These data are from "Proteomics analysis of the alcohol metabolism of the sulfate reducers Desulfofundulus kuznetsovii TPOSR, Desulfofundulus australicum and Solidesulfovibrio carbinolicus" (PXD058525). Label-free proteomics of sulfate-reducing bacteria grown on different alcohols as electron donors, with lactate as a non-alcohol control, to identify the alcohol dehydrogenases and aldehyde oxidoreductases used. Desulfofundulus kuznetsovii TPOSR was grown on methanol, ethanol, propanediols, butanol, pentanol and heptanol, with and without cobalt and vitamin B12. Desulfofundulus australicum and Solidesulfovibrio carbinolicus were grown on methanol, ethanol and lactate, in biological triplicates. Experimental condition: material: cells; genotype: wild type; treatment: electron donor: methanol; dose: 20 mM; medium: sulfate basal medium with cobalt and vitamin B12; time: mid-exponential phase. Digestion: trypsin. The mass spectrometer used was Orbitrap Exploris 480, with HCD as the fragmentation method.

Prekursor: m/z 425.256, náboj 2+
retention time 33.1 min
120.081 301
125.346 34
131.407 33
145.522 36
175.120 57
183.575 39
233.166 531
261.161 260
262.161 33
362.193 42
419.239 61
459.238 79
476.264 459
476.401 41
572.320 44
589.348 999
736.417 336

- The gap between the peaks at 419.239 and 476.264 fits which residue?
  Here the gap is 57.025, a match for glycine (G) with its residue mass of 57.021.

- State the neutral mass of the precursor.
  848.497 Da, i.e. (m/z − 1.00728) × 2.

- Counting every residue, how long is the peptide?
  Peptide length = 7 residues.

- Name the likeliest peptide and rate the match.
    IFLGPFR 99%

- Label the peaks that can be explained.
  {"120.081": "immonium F", "175.120": "y1", "233.166": "a2", "261.161": "b2", "419.239": "y3", "459.238": "y4-NH3", "476.264": "y4", "572.320": "y5-NH3", "589.348": "y5", "736.417": "y6"}

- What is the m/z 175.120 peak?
  Ion: y1. m/z: 175.120. Corresponds to the last residue (R), charge 1+.